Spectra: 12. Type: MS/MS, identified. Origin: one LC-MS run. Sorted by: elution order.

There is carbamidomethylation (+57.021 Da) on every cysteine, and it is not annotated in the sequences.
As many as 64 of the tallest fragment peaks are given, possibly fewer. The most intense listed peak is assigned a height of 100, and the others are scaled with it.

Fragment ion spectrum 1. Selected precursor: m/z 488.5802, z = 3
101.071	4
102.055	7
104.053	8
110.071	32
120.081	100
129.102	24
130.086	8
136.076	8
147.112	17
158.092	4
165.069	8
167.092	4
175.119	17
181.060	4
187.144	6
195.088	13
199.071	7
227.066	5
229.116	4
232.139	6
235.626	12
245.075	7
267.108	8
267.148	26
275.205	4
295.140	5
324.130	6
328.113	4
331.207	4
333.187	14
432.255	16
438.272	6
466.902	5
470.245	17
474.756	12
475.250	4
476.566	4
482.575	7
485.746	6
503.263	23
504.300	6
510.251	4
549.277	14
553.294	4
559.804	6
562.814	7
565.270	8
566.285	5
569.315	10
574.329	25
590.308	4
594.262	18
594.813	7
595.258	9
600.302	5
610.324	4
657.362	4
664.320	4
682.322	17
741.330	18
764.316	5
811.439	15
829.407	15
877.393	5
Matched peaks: 102.055 a1, 110.071 imm H, 158.092 y1-NH3, 175.119 y1, 227.066 b2-H2O, 235.626 y4++, 245.075 b2, 324.130 int GHE, 328.113 b3-H2O, 333.187 y3, 470.245 y4, 474.756 y8++, 482.575 precursor-H2O+++, 503.263 y9++, 559.804 y10++, 569.315 y5, 610.324 y11++, 764.316 b7-H2O, 811.439 y7, 877.393 b8-H2O
Ranked matches:
* EDTLGHEIVHSAR (confidence 99%)
Mods: none
Measured neutral mass: 1462.719 Da
Likely co-fragmented peptide: HEQAAGFM(ox)AATVGR [z=3] - 232.139 y2, 267.108 b2, 331.207 y3, 432.255 y4, 574.329 y6, 594.262 b6, 741.330 b7

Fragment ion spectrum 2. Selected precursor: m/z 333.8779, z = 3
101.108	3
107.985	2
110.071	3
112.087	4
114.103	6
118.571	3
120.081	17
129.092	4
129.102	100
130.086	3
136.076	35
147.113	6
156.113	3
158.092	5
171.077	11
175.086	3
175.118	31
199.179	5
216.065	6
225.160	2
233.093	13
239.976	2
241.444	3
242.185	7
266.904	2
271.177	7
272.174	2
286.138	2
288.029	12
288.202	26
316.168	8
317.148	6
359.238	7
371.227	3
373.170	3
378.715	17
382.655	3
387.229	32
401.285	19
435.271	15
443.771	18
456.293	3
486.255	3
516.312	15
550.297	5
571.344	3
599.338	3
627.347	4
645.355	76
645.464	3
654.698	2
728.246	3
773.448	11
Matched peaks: 101.108 imm K, 112.087 imm R-NH3, 158.092 y1-NH3, 175.118 y1, 199.179 a2, 242.185 int LK, 271.177 y2-NH3, 288.202 y2, 371.227 int LKE, 373.170 int KED, 378.715 y6-NH3++, 387.229 y6++, 401.285 y3, 443.771 y7++, 486.255 int LKED, 516.312 y4, 571.344 a5, 599.338 b5, 627.347 y5-H2O, 645.355 y5, 773.448 y6
Ranked matches:
* ILKEDILR (confidence 99%)
Mods: none
Measured neutral mass: 998.612 Da

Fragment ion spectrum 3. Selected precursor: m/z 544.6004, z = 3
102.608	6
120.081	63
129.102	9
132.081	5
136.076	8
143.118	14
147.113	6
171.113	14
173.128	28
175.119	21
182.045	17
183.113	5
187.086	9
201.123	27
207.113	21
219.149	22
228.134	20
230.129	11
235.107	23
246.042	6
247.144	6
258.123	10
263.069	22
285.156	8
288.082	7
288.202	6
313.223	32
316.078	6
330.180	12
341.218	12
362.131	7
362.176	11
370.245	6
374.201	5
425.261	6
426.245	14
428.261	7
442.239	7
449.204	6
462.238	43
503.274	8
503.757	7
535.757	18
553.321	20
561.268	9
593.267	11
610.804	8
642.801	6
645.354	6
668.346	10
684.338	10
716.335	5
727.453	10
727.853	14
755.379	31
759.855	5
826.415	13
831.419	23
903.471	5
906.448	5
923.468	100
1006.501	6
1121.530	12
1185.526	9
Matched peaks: 120.081 imm F, 173.128 a2, 175.119 y1, 183.113 b2-H2O, 201.123 b2, 207.113 int SF-CO, 219.149 int FV-CO, 235.107 int SF, 247.144 int FV, 263.069 int DM(ox), 288.202 y2, 330.180 b3-H2O, 425.261 y3, 449.204 int SFVD, 462.238 y8++, 503.757 y9-CH4SO++, 535.757 y9++, 553.321 y4, 561.268 y10-CH4SO++, 593.267 y10++, 610.804 y11-CH4SO++, 642.801 y11++, 668.346 y5, 684.338 y12-CH4SO++, 716.335 y12++, 727.853 y13-CH4SO++, 755.379 y6, 759.855 y13++, 826.415 y7, 906.448 y8-NH3, 923.468 y8, 1006.501 y9-CH4SO, 1121.530 y10-CH4SO, 1185.526 y10
Ranked matches:
* ISFVDM(ox)PASDQHLR (confidence 99%)
Mods: oxidation on M6
Measured neutral mass: 1630.779 Da

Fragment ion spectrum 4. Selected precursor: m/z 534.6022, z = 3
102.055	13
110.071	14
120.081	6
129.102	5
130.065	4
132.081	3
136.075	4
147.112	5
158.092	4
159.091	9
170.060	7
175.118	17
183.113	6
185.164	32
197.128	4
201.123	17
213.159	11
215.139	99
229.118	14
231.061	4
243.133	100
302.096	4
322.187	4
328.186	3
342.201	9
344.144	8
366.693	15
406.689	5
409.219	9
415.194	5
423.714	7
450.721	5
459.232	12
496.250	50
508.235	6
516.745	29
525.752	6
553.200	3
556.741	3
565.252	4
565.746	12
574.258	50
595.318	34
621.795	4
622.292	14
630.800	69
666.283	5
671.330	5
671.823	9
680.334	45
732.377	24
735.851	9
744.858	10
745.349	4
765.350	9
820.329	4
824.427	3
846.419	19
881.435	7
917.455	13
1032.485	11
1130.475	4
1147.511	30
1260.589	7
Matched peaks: 102.055 imm E, 110.071 imm H, 120.081 imm F, 158.092 y1-NH3, 175.118 y1, 185.164 int VL-CO, 201.123 int EV-CO, 213.159 int VL, 215.139 a2, 229.118 int EV, 231.061 int DD, 243.133 b2, 302.096 int DDA, 322.187 y2, 328.186 int VLD, 342.201 b3, 344.144 int LDD, 366.693 y6++, 409.219 y3, 423.714 y7++, 450.721 y8-NH3++, 459.232 y8++, 496.250 y4, 508.235 y9-NH3++, 516.745 y9++, 565.252 y10-H2O++, 565.746 y10-NH3++, 574.258 y10++, 595.318 y5, 621.795 y11-H2O++, 622.292 y11-NH3++, 630.800 y11++, 671.330 y12-H2O++, 671.823 y12-NH3++, 680.334 y12++, 732.377 y6, 735.851 y13-H2O++, 744.858 y13++, 846.419 y7, 917.455 y8, 1032.485 y9, 1130.475 y10-NH3, 1147.511 y10, 1260.589 y11
Ranked matches:
* LEVLDDANHVSSFR (confidence 99%)
Mods: none
Measured neutral mass: 1600.785 Da

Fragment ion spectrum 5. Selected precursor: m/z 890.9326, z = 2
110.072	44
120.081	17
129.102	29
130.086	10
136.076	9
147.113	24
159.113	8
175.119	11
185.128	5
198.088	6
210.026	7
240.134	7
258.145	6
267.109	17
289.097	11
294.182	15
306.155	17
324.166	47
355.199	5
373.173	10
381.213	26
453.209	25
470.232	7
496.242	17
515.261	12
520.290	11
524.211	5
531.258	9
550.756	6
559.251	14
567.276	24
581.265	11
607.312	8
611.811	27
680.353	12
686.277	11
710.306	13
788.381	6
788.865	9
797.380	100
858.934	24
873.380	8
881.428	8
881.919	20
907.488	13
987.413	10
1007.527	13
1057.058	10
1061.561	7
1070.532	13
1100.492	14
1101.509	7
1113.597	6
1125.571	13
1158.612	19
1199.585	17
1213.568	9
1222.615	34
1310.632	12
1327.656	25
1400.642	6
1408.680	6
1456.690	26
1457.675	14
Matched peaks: 136.076 imm Y, 175.119 y1, 240.134 b2-H2O, 258.145 b2, 373.173 b3, 515.261 b8++, 531.258 a4, 559.251 b4, 611.811 y10++, 858.934 precursor-CH4SO++, 1061.561 y9-CH4SO, 1125.571 y9, 1158.612 y10-CH4SO, 1222.615 y10
Ranked matches:
* KEDWPPLYDM(ox)TTLR (confidence 90%)
Mods: oxidation on M10
Measured neutral mass: 1779.851 Da
Likely co-fragmented peptide: SVHEQEYNLLADSFK [z=2] - 147.113 y1, 294.182 y2, 324.166 b3, 381.213 y3, 453.209 b4, 496.242 y4, 567.276 y5, 581.265 b5, 710.306 b6, 873.380 b7, 907.488 y8, 987.413 b8, 1327.656 y11, 1456.690 y12

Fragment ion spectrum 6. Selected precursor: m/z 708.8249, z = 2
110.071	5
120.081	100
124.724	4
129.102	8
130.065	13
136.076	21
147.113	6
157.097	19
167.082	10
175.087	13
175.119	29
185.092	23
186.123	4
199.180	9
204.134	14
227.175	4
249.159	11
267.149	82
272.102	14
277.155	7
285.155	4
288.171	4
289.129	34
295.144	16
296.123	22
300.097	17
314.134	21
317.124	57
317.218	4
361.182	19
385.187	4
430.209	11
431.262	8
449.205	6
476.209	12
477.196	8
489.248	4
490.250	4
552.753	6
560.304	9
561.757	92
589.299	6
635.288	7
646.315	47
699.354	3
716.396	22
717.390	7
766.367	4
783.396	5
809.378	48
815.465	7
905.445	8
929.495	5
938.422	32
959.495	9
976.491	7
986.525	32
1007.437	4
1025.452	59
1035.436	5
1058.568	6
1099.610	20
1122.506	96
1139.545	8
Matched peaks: 120.081 imm F, 136.076 imm Y, 157.097 int PS-CO, 167.082 int PS-H2O, 175.119 y1, 185.092 int PS, 267.149 a2, 295.144 b2, 296.123 int PSE-H2O, 314.134 int PSE, 361.182 y3, 449.205 int YGLD, 476.209 y4, 477.196 int PSEY, 552.753 y10-H2O++, 561.757 y10++, 589.299 y5, 635.288 y11++, 646.315 y6, 809.378 y7, 938.422 y8, 1007.437 y9-H2O, 1025.452 y9, 1122.506 y10
Ranked matches:
* FFPSEYGLDADR (confidence 99%)
Mods: none
Measured neutral mass: 1415.635 Da

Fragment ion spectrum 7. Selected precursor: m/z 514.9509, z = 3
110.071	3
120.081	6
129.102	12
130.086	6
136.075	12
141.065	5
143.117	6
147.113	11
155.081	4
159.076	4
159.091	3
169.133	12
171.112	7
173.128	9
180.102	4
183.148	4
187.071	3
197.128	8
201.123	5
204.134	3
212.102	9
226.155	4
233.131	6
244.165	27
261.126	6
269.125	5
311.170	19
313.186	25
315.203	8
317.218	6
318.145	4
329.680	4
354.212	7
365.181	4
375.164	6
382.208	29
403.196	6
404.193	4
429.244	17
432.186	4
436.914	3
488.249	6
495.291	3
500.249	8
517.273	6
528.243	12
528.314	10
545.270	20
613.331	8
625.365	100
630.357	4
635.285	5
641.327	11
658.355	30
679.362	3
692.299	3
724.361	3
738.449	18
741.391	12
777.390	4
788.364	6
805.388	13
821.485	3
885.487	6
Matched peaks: 129.102 y1-H2O, 130.086 y1-NH3, 136.075 imm Y, 143.117 a2, 147.113 y1, 155.081 int GP, 169.133 int PV-CO, 171.112 b2, 197.128 int PV, 212.102 int PN, 226.155 y2-H2O, 233.131 int LM(ox)-CO, 244.165 y2, 261.126 int LM(ox), 269.125 int GPN, 311.170 int PVN, 313.186 y6++, 315.203 y3, 354.212 a4, 365.181 b4-NH3, 375.164 int PNY, 382.208 b4, 429.244 y4, 432.186 int GPNY, 488.249 int PNYL, 517.273 a5, 528.243 b5-NH3, 528.314 y5, 545.270 b5, 625.365 y6, 630.357 a6, 635.285 int PNYLM(ox), 641.327 b6-NH3, 658.355 b6, 738.449 y7, 741.391 b7-CH4SO, 777.390 a7, 788.364 b7-NH3, 805.388 b7, 821.485 y8-CH4SO, 885.487 y8
Ranked matches:
* LGPNYLM(ox)LPVNAPK (confidence 99%)
Mods: oxidation on M7
Measured neutral mass: 1541.831 Da

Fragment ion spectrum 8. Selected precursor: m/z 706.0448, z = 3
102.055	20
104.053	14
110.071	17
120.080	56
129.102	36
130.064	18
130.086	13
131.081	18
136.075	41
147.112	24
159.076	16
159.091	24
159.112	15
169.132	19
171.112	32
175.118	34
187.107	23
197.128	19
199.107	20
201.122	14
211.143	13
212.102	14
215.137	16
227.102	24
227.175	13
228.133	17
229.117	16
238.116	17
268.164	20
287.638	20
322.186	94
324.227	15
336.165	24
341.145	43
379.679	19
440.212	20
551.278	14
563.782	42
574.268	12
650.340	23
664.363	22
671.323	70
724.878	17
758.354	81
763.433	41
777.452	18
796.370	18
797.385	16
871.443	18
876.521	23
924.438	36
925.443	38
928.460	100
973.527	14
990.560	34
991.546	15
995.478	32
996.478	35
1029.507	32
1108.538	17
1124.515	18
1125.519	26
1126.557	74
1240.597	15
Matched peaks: 102.055 imm E, 110.071 imm H, 120.080 imm F, 131.081 int TG-CO, 159.076 int TG, 169.132 a2, 171.112 int GI, 175.118 y1, 197.128 b2, 199.107 int PT, 201.122 int IS, 211.143 int PL, 212.102 int NP, 227.102 int PE, 227.175 int LL, 228.133 int LN, 287.638 y4++, 322.186 y2, 324.227 int PLL, 336.165 y5++, 341.145 int PEN, 379.679 y6++, 440.212 b4, 551.278 int PENPL, 563.782 y10++, 574.268 y4, 650.340 b6, 664.363 int PENPLL, 671.323 y5, 724.878 y13-H2O++, 758.354 y6, 763.433 b7, 871.443 y7, 876.521 b8, 928.460 y8, 973.527 b9-NH3, 990.560 b9, 1029.507 y9, 1108.538 y10-H2O, 1126.557 y10, 1240.597 y11
Ranked matches:
* VPENPLLLNPTGISPHDFR (confidence 99%)
Mods: none
Measured neutral mass: 2115.113 Da

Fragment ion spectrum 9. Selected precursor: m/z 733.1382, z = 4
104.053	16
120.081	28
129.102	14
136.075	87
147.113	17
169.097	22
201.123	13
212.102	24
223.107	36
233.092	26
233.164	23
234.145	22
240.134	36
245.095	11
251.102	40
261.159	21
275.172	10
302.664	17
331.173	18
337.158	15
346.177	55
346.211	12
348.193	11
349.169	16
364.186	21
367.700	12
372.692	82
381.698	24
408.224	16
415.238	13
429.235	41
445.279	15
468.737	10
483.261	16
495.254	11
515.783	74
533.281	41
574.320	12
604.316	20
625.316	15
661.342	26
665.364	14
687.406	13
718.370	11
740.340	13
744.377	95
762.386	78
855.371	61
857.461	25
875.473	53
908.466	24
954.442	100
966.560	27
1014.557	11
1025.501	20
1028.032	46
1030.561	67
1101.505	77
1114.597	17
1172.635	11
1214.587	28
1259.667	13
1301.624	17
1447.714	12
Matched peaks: 104.053 imm M, 129.102 y1-H2O, 147.113 y1, 169.097 int AP, 201.123 int SL, 240.134 int PAA, 245.095 int PM(ox), 275.172 y2, 302.664 b7++, 331.173 b8++, 337.158 b4, 346.211 y3, 372.692 b9-H2O++, 381.698 b9++, 408.224 int PAAPA, 429.235 b10-H2O++, 445.279 y4, 495.254 int PAAPAS, 515.783 y9++, 533.281 b6, 574.320 y5, 604.316 b7, 661.342 b8, 687.406 y6, 744.377 b9-H2O, 762.386 b9, 857.461 b10-H2O, 875.473 b10, 908.466 y18++, 966.560 y9-CH4SO, 1028.032 y21++, 1030.561 y9, 1114.597 b13, 1172.635 y11, 1259.667 y12, 1447.714 y14
Ranked matches:
* HAGAPVAGTIPAAPASLGMSAAPM(ox)VLEVAQK (confidence 99%)
Mods: oxidation on M24
Measured neutral mass: 2928.524 Da

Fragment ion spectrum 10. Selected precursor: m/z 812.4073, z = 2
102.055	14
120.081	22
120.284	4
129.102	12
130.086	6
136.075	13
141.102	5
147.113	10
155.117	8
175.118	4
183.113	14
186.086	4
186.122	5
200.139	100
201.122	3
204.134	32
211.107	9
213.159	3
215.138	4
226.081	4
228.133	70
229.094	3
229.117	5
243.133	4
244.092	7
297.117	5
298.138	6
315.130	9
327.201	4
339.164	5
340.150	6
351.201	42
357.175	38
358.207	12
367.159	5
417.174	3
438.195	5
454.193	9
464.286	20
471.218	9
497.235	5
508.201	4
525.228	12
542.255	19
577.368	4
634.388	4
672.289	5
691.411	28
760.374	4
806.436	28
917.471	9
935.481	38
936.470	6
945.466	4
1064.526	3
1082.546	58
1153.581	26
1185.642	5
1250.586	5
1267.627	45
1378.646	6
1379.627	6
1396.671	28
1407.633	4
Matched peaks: 102.055 imm E, 120.081 imm F, 129.102 y1-H2O, 130.086 y1-NH3, 147.113 y1, 186.086 int NA, 186.122 y2-H2O, 200.139 a2, 204.134 y2, 211.107 b2-NH3, 215.138 int LE-CO, 226.081 int EN-H2O, 228.133 b2, 243.133 int LE, 244.092 int EN, 297.117 int ENA-H2O, 315.130 int ENA, 339.164 b3-H2O, 340.150 b3-NH3, 351.201 y3, 357.175 b3, 454.193 b4-NH3, 464.286 y4, 471.218 b4, 525.228 b5-NH3, 542.255 b5, 577.368 y5, 634.388 y6, 691.411 y7, 806.436 y8, 917.471 y9-H2O, 935.481 y9, 1082.546 y10, 1153.581 y11, 1267.627 y12, 1396.671 y13
Ranked matches:
* NLENAFEDGGLLFGK (confidence 99%)
Mods: none
Measured neutral mass: 1622.800 Da

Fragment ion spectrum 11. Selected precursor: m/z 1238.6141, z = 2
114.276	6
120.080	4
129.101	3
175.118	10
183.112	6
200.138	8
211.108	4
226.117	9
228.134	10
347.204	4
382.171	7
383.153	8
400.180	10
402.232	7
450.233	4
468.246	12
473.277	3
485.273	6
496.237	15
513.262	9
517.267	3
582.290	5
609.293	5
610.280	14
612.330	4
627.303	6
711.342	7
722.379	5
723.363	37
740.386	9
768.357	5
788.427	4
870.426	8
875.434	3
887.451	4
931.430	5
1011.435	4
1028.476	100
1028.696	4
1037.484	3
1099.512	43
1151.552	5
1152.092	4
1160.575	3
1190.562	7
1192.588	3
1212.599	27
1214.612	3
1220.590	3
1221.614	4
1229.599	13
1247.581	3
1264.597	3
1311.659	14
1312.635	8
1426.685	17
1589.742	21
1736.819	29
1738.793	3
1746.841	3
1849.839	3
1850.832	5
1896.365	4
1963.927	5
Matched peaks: 120.080 imm F, 175.118 y1, 200.138 a2, 211.108 b2-NH3, 228.134 b2, 347.204 y3, 382.171 b4-H2O, 383.153 b4-NH3, 400.180 b4, 496.237 b5-NH3, 513.262 b5, 609.293 b6-H2O, 610.280 b6-NH3, 627.303 b6, 711.342 y6, 722.379 b7-H2O, 723.363 b7-NH3, 740.386 b7, 768.357 y7, 870.426 b8-NH3, 887.451 b8, 931.430 y8, 1011.435 y9-NH3, 1028.476 y9, 1099.512 y10, 1212.599 y11, 1229.599 precursor-H2O++, 1247.581 b11-NH3, 1264.597 b11, 1311.659 y12, 1426.685 y13, 1589.742 y14, 1736.819 y15, 1963.927 y17
Ranked matches:
* QVGDINIFYDVLAPYGNSYTAR (confidence 99%)
Mods: none
Measured neutral mass: 2475.214 Da

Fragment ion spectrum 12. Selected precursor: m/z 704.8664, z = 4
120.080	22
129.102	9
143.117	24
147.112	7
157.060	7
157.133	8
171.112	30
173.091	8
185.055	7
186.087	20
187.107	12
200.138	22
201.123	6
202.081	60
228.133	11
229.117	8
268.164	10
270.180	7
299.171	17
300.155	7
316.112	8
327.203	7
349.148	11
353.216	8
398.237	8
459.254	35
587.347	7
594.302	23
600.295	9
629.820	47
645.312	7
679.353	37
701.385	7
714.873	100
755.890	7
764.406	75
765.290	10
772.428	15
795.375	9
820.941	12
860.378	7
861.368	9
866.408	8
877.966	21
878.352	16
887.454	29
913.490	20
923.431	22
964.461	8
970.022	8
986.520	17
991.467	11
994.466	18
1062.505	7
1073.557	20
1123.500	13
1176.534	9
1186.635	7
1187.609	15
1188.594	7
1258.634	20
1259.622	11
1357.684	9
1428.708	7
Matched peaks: 120.080 imm F, 129.102 y1-H2O, 143.117 int VA-CO, 147.112 y1, 171.112 int VA, 173.091 y4-NH3++, 185.055 b2-NH3, 186.087 int AN, 200.138 y2-H2O, 201.123 y2-NH3, 202.081 b2, 228.133 int NL, 229.117 int DL, 270.180 int VAV, 299.171 int LAN, 316.112 int AED, 327.203 int NLV, 349.148 b3, 398.237 int ANLV, 459.254 y5, 587.347 y6, 594.302 y12++, 629.820 y13++, 679.353 y14++, 701.385 y7, 714.873 y15++, 755.890 y16-NH3++, 764.406 y16++, 772.428 y8, 820.941 y17++, 860.378 b8-H2O, 877.966 y18++, 887.454 y9, 913.490 y19++, 970.022 y20++, 986.520 y10, 991.467 b9, 1062.505 b10, 1073.557 y11, 1258.634 y13
Ranked matches:
* SNFTAEDLLANLVAVANSVDANKPSGAK (confidence 99%)
Mods: none
Measured neutral mass: 2815.436 Da
Likely co-fragmented peptide: VSVEAGATFGWER [z=2] - 187.107 b2, 795.375 y6, 866.408 y7, 923.431 y8, 994.466 y9

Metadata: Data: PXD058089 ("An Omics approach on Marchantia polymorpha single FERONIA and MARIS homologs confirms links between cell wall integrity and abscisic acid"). Sample species: Marchantia polymorpha. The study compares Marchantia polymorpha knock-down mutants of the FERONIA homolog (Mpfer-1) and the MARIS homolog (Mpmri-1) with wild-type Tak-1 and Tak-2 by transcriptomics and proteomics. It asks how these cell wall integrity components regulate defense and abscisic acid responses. Cleaved with trypsin. The measurements used Q Exactive Plus as the mass spectrometer and HCD for fragmentation.